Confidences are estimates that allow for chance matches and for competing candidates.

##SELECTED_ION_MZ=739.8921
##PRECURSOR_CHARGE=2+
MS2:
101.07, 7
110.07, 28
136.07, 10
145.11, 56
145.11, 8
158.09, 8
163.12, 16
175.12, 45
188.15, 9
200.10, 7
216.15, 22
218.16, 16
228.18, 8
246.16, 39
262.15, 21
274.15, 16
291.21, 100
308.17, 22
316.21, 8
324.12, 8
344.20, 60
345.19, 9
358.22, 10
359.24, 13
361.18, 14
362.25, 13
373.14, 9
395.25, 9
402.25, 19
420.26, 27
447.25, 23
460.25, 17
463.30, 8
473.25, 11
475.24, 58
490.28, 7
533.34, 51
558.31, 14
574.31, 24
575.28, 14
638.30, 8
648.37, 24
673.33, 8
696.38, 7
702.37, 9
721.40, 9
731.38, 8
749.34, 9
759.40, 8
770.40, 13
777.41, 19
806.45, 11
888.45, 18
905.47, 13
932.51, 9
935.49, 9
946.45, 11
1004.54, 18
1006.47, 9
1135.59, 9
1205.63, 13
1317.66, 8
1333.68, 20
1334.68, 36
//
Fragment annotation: 291.21: y1; 420.26: y2; 533.34: y3; 648.37: y4; 777.41: y5; 905.47: y6; 1004.54: y7; 1135.59: y8; 216.15: b1; 344.20: b2; 475.24: b3; 574.31: b4; 702.37: b5; 946.45: b7; 402.25: y2-H2O; 759.40: y5-H2O; 888.45: y6-NH3; 188.15: a1; 316.21: a2; 447.25: a3; 731.38: precursor-NH3 2+; 373.14: int(QED); 101.07: immonium Q; 145.11: intact tag
Sequence: [iTRAQ4plex]-AQMVQEDLEK[iTRAQ4plex]
Estimated confidence: 99%
Not ruled out: none found
Formula: C57[13C]6H107N15[15N]2O21S | Explained intensity: 52% | Bonds covered: 9 of 9 | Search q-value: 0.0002 | Taxon: Mus musculus

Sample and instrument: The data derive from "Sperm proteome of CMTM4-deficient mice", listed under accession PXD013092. Sample organism: Mus musculus. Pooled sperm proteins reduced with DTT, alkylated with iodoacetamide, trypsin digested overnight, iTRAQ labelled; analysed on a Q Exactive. Protein cleavage by trypsin. Spectra from Q Exactive.